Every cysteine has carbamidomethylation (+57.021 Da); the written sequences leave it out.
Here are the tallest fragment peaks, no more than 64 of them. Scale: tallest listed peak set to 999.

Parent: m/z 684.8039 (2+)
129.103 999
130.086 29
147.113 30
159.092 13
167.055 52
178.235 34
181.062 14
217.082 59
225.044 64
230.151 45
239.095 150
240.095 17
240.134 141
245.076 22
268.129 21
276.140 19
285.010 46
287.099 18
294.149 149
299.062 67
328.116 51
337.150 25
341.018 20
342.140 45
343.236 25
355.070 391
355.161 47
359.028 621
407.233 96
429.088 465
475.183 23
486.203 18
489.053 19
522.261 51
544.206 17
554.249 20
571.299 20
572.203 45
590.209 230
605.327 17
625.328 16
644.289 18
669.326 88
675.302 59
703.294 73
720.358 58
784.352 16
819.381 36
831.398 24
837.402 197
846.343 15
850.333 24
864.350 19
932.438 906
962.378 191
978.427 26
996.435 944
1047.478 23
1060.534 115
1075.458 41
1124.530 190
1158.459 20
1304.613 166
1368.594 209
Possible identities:
- DEKPDDFDIM[Oxidation]K | near certain, 99%
PTMs: oxidation on M10
Elemental formula: C58H89N13O23S
Precursor mass error: +1.3 ppm
Explained intensity: 62%
Protein match: Protein MIX23 (LOC113500741, A0A7E5W9W2)
Residues: 83-93
Species: Trichoplusia ni
Order not shown by the fragments: D1-E2, P4-D5
Assigned peaks:
129.103 999 y1-H2O
130.086 29 y1-NH3
147.113 30 y1
159.092 13 ?
167.055 52 ?
178.235 34 ?
181.062 14 ?
217.082 59 a2
225.044 64 ?
230.151 45 y2-CH4SO
239.095 150 ?
240.095 17 ?
240.134 141 ?
245.076 22 b2
268.129 21 ?
276.140 19 y2-H2O
285.010 46 ?
287.099 18 ?
294.149 149 y2
299.062 67 ?
328.116 51 internal PDD
337.150 25 ?
341.018 20 ?
342.140 45 ?
343.236 25 y3-CH4SO
355.070 391 ?
355.161 47 b3-H2O
359.028 621 ?
407.233 96 y3
429.088 465 ?
475.183 23 internal PDDF
486.203 18 ?
489.053 19 ?
522.261 51 y4
544.206 17 ?
554.249 20 y9-NH3 2+
571.299 20 ?
572.203 45 ?
590.209 230 internal PDDFD
605.327 17 y5-CH4SO
625.328 16 ?
644.289 18 ?
669.326 88 y5
675.302 59 ?
703.294 73 internal PDDFDI
720.358 58 y6-CH4SO
784.352 16 y6
819.381 36 ?
831.398 24 ?
837.402 197 ?
846.343 15 ?
850.333 24 ?
864.350 19 ?
932.438 906 y8-CH4SO
962.378 191 b8
978.427 26 y8-H2O
996.435 944 y8
1047.478 23 ?
1060.534 115 y9-CH4SO
1075.458 41 b9
1124.530 190 y9
1158.459 20 ?
1304.613 166 ?
1368.594 209 prec

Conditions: Organisms in this study: Spodoptera frugiperda and Trichoplusia ni. Cell pellets lysed by sonication in RapiGest, reduced/alkylated, TCA precipitated, LysC/trypsin digested, HLB desalted, offline high-pH RP fractionation into 10 pooled fractions; nanoLC-MS/MS DDA HCD on Orbitrap Fusion Lumos. Sample details: strain: High Five; material: cells; extract: tryptic peptides, high pH reversed-phase prefractionated; method: MaxQuant Andromeda peak list, HCD FTMS. Proteins were subjected to digestion with trypsin. Where isotope peaks gave a fragment's charge, it was converted to its singly charged m/z.